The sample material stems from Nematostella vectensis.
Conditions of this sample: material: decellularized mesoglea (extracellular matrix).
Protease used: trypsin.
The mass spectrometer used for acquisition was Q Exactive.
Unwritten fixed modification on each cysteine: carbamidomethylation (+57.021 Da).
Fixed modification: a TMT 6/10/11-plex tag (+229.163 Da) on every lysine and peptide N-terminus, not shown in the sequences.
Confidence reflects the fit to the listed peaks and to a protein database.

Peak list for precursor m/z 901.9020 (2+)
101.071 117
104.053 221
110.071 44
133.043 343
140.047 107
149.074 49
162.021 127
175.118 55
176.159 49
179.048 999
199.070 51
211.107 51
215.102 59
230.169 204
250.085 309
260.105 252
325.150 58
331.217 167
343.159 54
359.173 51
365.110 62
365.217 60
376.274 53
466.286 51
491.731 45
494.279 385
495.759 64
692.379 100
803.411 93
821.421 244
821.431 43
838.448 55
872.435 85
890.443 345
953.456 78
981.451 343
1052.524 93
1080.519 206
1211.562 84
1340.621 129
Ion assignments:
179.048 y1 +C
250.085 y2 +A
365.110 y3 +D
331.217 b1 +T
494.279 b2 +Y
692.379 b4 +PT
821.421 b5 +E
981.451 b6 +C
1080.519 b7 +V
1211.562 b8 +M
803.411 b5-H2O
466.286 a2
953.456 a6
1052.524 a7
215.102 VD internal
260.105 CV internal
343.159 QVD internal
359.173 VMQ internal
101.071 imm Q
104.053 imm M
133.043 imm C(cam)
230.169 cleaved tag
Plausible peptides:
  TYPTECVMQVDAC	99%
Molecular formula: C72[13C]4H120N17[15N]O26S3; Theoretical neutral mass: 1801.7888 Da; Precursor error: +0.4 ppm; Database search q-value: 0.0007; Taxon: Nematostella vectensis; Precursor neutral mass: 1801.789 Da; Termini: one end was not made by the enzyme; Order not shown by the fragments: P3-T4, Q9-V10